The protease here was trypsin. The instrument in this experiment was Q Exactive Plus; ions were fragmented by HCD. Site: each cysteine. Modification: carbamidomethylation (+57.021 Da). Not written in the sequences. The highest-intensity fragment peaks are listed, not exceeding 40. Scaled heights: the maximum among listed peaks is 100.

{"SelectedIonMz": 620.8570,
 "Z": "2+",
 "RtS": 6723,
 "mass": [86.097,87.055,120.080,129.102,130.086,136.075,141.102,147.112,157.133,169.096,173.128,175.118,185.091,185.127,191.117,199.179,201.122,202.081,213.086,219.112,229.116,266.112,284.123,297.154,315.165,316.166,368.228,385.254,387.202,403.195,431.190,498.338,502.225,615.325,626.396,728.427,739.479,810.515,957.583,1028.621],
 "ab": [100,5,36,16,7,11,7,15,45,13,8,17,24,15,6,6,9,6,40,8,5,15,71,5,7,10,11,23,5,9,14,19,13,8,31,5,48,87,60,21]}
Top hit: DPAFALQLPLR
How sure: 0.99
Molecular formula: C58H93N15O15
Monoisotopic mass: 1239.6976 Da
Precursor mass error: +1.5 ppm
Intensity explained: 87%
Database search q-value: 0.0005
Residues whose order the peaks leave open: D1-P2, P9-L10
What each peak is:
ion	m/z
y1	175.118
y3	385.254
y4	498.338
y5	626.396
y6	739.479
y7	810.515
y8	957.583
y9	1028.621
b2	213.086
b3	284.123
b4	431.190
b5	502.225
y3-NH3	368.228
b3-H2O	266.112
a2	185.091
a4	403.195
internal PA-CO	141.102
internal AL-CO	157.133
internal PA	169.096
internal AL	185.127
internal AF-CO	191.117
internal AF	219.112
internal PAF	316.166
internal PAFA	387.202
imm(L/I)	86.097
imm(F)	120.080